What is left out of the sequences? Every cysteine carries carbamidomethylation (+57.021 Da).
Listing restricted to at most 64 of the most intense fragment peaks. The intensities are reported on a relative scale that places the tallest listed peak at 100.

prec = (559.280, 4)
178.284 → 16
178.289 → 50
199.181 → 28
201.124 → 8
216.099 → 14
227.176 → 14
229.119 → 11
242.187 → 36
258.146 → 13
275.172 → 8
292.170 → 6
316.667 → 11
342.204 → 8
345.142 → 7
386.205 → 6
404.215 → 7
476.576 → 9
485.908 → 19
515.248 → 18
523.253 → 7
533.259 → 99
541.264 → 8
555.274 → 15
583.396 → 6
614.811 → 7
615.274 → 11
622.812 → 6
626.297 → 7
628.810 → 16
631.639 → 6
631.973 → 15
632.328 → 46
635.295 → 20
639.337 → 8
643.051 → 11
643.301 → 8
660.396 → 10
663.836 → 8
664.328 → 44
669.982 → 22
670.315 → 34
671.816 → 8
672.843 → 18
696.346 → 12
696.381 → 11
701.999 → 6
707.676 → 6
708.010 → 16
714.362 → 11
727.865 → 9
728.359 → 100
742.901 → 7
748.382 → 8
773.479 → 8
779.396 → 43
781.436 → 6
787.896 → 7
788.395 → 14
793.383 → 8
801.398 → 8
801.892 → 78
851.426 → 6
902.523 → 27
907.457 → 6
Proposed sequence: LLDPN[+0.9840]RFHDFAQFVEEQK
Estimated probability: 0.90
PTMs: deamidation on N5
Calculated monoisotopic mass: 2233.0804 Da
Bonds covered: 11 of 17
Protein: RNA polymerase-associated protein RapA (rapA, P60241)
Residues: 330-347
Annotation:
| m/z | ion |
|---|---|
| 199.18 | a2 |
| 201.12 | internal LD-CO |
| 227.18 | b2 |
| 229.12 | internal LD |
| 258.15 | y2-NH3 |
| 275.17 | y2 |
| 316.67 | y5++ |
| 342.20 | b3 |
| 386.21 | y3-H2O |
| 404.22 | y3 |
| 485.91 | b12+++ |
| 515.25 | y4-H2O |
| 533.26 | y4 |
| 555.27 | b9++ |
| 628.81 | b10++ |
| 631.64 | y15+++ |
| 632.33 | y5 |
| 664.33 | b11++ |
| 669.98 | y16+++ |
| 670.32 | y16+++ 13C |
| 707.68 | y17+++ |
| 728.36 | b12++ |
| 779.40 | y6 |
| 793.38 | b13-NH3++ |
| 801.89 | b13++ |
| 851.43 | b14++ |
| 907.46 | y7 |

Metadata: The sample analysed here came from Escherichia coli. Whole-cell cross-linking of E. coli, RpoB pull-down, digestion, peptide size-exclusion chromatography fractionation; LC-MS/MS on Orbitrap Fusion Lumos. The sample: fraction: peptide SEC fraction 8. Proteins were proteolysed with trypsin. The instrument in this experiment was Orbitrap Fusion Lumos; ions were fragmented by HCD.